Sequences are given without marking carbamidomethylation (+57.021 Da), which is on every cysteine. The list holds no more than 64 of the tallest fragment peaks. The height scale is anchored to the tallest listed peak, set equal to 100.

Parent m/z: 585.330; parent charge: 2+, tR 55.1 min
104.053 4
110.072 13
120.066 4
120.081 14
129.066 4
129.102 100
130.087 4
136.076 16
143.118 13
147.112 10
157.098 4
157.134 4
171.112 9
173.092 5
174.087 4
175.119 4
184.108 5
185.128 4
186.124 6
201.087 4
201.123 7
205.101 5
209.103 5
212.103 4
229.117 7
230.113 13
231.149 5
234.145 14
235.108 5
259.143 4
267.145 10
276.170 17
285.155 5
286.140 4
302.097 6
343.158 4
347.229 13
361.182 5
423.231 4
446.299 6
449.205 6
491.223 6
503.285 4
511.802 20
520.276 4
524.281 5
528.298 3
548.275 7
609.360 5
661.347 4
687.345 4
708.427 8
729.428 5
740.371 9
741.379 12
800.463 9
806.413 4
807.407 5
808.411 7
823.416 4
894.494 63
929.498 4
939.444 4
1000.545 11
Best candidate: FKGEVYVLSK (prob. 99%)
Formula: C56H88N12O15 | Backbone bonds with an ion: 8 of 9 | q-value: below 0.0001 | Protein match: Elongation factor Tu (tuf, A0A3S6QPR2) | Species: Liquorilactobacillus hordei | Observed mass: 1168.645 Da | Order taken from the database: G3-E4
Fragment annotation:
imm. F: 120.081
y1-H2O: 129.102
y1-NH3: 130.087
imm. Y: 136.076
y1: 147.112
y2: 234.145
b2-NH3: 259.143
b2: 276.170
int GEV: 286.140
y3: 347.229
y4: 446.299
int GEVY: 449.205
y9-NH3++: 503.285
y9++: 511.802
y5: 609.360
y6: 708.427
b7-NH3: 806.413
y8: 894.494

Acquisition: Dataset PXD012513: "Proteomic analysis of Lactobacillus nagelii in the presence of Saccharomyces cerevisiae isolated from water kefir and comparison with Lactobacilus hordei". Recorded for this sample: organism: Liquorilactobacillus hordei; strain: TMW 1.1822; material: whole culture cells; treatment: none (single culture); time: 10 hour; medium: water kefir medium. Enzyme used for proteolysis: trypsin. How were the spectra acquired? On Q Exactive HF, using HCD.